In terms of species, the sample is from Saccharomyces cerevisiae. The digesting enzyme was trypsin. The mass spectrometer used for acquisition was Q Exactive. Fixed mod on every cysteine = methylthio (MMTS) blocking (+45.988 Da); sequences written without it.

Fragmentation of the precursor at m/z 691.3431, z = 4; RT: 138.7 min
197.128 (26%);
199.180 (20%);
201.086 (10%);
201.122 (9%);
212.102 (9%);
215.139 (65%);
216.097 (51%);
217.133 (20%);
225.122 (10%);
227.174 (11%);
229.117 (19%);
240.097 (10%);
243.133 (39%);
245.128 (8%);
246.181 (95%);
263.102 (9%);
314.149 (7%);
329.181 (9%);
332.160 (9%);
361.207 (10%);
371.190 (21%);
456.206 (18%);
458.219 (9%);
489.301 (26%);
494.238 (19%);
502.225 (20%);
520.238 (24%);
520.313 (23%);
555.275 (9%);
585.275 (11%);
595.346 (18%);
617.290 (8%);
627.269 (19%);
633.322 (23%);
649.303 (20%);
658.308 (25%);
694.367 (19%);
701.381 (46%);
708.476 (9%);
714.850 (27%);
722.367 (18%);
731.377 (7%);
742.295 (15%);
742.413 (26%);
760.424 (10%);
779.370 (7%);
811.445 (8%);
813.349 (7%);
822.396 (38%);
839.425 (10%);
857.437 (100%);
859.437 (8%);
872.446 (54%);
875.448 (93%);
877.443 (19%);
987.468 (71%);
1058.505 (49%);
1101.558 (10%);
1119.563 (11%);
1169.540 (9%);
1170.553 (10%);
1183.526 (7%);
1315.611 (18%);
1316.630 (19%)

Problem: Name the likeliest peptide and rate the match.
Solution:
1) EILKEFDPFSQLEQAN(deam)GNPDKDVK | 99%

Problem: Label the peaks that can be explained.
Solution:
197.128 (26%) ?;
199.180 (20%) internal-IL-28;
201.086 (10%) ?;
201.122 (9%) ?;
212.102 (9%) internal-NP;
215.139 (65%) a2;
216.097 (51%) internal-SQ;
217.133 (20%) internal-PF-28;
225.122 (10%) b2-18;
227.174 (11%) internal-IL;
229.117 (19%) ?;
240.097 (10%) ?;
243.133 (39%) b2;
245.128 (8%) internal-PF;
246.181 (95%) y2;
263.102 (9%) internal-FD;
314.149 (7%) internal-PFS-18;
329.181 (9%) internal-SQL;
332.160 (9%) internal-PFS;
361.207 (10%) y3;
371.190 (21%) internal-QLE;
456.206 (18%) internal-PDKD;
458.219 (9%) ?;
489.301 (26%) y4;
494.238 (19%) y9^2+;
502.225 (20%) ?;
520.238 (24%) internal-KEFD;
520.313 (23%) ?;
555.275 (9%) internal-PDKDV;
585.275 (11%) y11-17^2+;
595.346 (18%) b5-18;
617.290 (8%) ?;
627.269 (19%) ?;
633.322 (23%) ?;
649.303 (20%) y12-18^2+;
658.308 (25%) y12^2+;
694.367 (19%) ?;
701.381 (46%) y6;
708.476 (9%) ?;
714.850 (27%) y13^2+;
722.367 (18%) ?;
731.377 (7%) ?;
742.295 (15%) ?;
742.413 (26%) b6-18;
760.424 (10%) b6;
779.370 (7%) ?;
811.445 (8%) ?;
813.349 (7%) ?;
822.396 (38%) y15^2+;
839.425 (10%) ?;
857.437 (100%) b7-18;
859.437 (8%) ?;
872.446 (54%) y8;
875.448 (93%) b7;
877.443 (19%) ?;
987.468 (71%) y9;
1058.505 (49%) y10;
1101.558 (10%) b9-18;
1119.563 (11%) b9;
1169.540 (9%) y11-17;
1170.553 (10%) y11-17 iso1;
1183.526 (7%) ?;
1315.611 (18%) y12;
1316.630 (19%) ?

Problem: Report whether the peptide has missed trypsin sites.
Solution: missed=2; after K4 and K21.

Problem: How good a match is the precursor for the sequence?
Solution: With a calculated m/z of 691.3434, the error comes to -0.5 ppm.

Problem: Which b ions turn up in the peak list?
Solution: b2, b6, b7 and b9.